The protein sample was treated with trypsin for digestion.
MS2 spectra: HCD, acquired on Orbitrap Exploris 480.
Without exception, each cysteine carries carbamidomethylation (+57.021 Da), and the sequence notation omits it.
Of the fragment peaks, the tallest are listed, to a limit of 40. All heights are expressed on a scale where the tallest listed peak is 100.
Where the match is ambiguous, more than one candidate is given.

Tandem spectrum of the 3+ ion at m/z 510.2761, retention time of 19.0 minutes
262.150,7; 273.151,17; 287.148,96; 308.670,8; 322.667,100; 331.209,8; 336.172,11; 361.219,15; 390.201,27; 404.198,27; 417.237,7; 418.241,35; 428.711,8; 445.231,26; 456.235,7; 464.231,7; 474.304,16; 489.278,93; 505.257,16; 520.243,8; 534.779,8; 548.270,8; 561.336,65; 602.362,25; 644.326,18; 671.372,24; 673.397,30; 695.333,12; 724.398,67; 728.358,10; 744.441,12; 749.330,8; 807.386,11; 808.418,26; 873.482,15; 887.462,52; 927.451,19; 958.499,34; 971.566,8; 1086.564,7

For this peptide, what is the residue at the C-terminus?
Arginine, i.e. R.

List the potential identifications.
DADQKGLQAIASGVR, 99%

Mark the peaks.
489.28 y5, 418.24 y4, 673.40 y7, 602.36 y6, 927.45 b9, 728.36 b7, 331.21 y3, 971.57 y10, 428.71 b8^2+, 464.23 b9^2+
Apparently also in the isolation window: HVAHQAYYSLVSR (3+, m/z 510.93): 262.15 y2, 361.22 y3, 445.23 b4, 474.30 y4, 561.34 y5, 644.33 b6, 724.40 y6, 807.39 b7, 887.46 y7, 958.50 y8, 1086.56 y9